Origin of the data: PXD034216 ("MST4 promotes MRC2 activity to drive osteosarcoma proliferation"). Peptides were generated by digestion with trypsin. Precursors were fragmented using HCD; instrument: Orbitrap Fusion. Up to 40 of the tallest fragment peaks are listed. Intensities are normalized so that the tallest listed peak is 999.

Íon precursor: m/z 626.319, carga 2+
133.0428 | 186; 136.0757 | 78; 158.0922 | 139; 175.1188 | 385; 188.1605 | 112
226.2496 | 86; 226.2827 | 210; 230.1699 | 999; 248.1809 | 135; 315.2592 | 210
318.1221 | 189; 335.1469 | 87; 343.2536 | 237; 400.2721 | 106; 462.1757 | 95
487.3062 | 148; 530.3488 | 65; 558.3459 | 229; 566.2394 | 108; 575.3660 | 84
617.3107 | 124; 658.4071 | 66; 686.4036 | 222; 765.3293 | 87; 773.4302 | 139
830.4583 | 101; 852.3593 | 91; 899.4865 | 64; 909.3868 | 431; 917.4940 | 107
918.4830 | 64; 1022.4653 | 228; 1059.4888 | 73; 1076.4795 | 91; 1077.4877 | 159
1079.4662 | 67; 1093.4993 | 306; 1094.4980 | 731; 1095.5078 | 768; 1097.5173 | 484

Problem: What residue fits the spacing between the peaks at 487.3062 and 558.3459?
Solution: They sit 71.0397 apart, and that matches alanine (A) (residue mass 71.0371).

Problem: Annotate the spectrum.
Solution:
230.17  intact tag
909.39  y9
175.12  y1
343.25  b1
558.35  b4
686.40  b5
315.26  a1
318.12  y2-NH3
133.04  Imm-C(cam)
487.31  b3
158.09  y1-NH3
773.43  b6
617.31  p-H2O²⁺
566.24  y5
917.49  b8
400.27  b2
830.46  b7
462.18  y4-NH3
852.36  y8
765.33  y7
335.15  y2
1059.49  b9-H2O
658.41  a5
530.35  a4
899.49  b8-H2O

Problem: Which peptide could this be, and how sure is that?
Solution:
- (+229.16)-LGSAQSGSC(+57.02)R, 99%

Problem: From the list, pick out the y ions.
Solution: y1, y2, y5, y7, y8 and y9.

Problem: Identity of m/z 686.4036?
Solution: Peak at m/z 686.4036, assigned b5: the first 5 residues (LGSAQ), charge 1+.

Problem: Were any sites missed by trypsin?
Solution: None were missed.

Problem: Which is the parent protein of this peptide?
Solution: Methionine-R-sulfoxide reductase B3 (MSRB3, Q8IXL7), residues 27 to 36.